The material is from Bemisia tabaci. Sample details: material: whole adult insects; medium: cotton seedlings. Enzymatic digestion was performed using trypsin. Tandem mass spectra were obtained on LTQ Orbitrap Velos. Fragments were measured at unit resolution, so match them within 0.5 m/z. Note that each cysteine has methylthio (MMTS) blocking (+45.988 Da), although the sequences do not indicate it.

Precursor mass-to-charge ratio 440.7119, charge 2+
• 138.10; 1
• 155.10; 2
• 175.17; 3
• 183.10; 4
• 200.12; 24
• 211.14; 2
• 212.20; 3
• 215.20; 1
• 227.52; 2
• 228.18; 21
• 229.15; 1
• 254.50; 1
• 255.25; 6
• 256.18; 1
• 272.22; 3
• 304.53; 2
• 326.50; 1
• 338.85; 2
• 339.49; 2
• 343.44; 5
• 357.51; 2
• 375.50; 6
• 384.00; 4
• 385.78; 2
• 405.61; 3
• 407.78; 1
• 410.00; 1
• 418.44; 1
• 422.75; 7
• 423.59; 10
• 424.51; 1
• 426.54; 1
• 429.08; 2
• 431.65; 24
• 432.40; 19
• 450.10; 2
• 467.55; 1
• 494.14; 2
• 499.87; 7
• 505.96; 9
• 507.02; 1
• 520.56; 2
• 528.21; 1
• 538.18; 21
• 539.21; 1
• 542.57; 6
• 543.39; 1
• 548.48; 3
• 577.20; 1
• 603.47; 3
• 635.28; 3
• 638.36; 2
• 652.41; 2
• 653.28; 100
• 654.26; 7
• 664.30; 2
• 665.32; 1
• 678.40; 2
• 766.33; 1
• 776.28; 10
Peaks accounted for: [(175.17, "y1"), (538.18, "y4"), (653.28, "y5"), (228.18, "b2"), (635.28, "y5-H2O"), (211.14, "b2-NH3"), (200.12, "a2"), (431.65, "precursor-H2O 2+"), (539.21, "y4 iso1"), (654.26, "y5 iso1")]
Best candidate: NLDYAER, probability 99%
Molecular formula: C37H57N11O14
Calculated mass: 879.4086 Da
Matched intensity: 56%
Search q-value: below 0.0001
Organism: Bemisia tabaci
Order taken from the database: N1-L2, Y4-E6